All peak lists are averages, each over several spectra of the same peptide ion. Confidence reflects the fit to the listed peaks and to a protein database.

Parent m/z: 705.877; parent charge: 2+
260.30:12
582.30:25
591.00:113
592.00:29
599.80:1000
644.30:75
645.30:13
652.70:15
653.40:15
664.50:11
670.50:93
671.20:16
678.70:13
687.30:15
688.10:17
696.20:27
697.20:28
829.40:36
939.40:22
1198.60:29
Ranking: {"LVPNGTPEVEDIK": "90%"}
Mods: none | Molecular formula: C62H103N15O22 | Monoisotopic mass: 1409.7402 Da | Explained intensity: 76% | Source protein: ARS-binding protein 1 (abp1, P49777) | Position in protein: 190-202 | Protein's organism: Schizosaccharomyces pombe
Peak identities:
mz,ion
260.30,y2
582.30,b6
591.00,y11-H2O^2
599.80,y11^2
829.40,y7
1198.60,y11

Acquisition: Origin (species): Schizosaccharomyces pombe. Acquired with CID fragmentation. Expect fragment mass errors of up to 0.5 m/z.